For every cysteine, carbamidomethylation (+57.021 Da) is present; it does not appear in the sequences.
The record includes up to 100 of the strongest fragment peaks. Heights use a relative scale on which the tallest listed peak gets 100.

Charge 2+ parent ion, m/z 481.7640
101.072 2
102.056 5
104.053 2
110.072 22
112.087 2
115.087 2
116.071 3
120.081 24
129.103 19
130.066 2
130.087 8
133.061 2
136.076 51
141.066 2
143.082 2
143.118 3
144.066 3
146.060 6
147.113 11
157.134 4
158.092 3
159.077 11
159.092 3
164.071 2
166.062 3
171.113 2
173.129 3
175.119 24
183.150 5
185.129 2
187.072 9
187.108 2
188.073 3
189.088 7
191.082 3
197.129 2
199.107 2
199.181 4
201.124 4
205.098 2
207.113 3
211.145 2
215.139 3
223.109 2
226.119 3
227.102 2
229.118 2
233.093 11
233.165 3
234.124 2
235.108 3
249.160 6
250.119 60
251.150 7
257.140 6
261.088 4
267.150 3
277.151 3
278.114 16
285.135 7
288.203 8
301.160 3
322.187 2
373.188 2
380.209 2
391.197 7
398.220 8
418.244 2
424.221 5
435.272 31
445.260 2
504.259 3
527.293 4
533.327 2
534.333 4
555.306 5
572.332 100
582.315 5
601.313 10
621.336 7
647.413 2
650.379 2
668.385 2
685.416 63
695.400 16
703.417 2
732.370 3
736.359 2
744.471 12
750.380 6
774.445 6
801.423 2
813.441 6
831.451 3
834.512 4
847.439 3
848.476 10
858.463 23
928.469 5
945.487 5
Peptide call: NYLHFIR (0.99)
Molecular formula: C46H67N13O10; Precursor error: +0.1 ppm; Bond coverage: 6 of 6; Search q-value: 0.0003; Order not fixed by the main ion series: none
Ion assignments: 175.119 -> y1; 288.203 -> y2; 435.272 -> y3; 572.332 -> y4; 685.416 -> y5; 848.476 -> y6; 278.114 -> b2; 391.197 -> b3; 158.092 -> y1-NH3; 418.244 -> y3-NH3; 555.306 -> y4-NH3; 668.385 -> y5-NH3; 831.451 -> y6-NH3; 261.088 -> b2-NH3; 373.188 -> b3-H2O; 250.119 -> a2; 251.150 -> internal LH; 257.140 -> internal HF-CO; 285.135 -> internal HF; 398.220 -> internal LHF; 110.072 -> Imm-H; 112.087 -> Imm-R-NH3; 120.081 -> Imm-F; 136.076 -> Imm-Y

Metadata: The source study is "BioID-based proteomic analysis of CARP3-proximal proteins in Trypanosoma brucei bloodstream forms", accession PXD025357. The material is from Trypanosoma brucei. Sample conditions: material: cells; time: bloodstream form. For digestion, trypsin was used. Instrument | Q Exactive. The peak lists were processed by MaxQuant, which moves fragments of known charge to their 1+ m/z.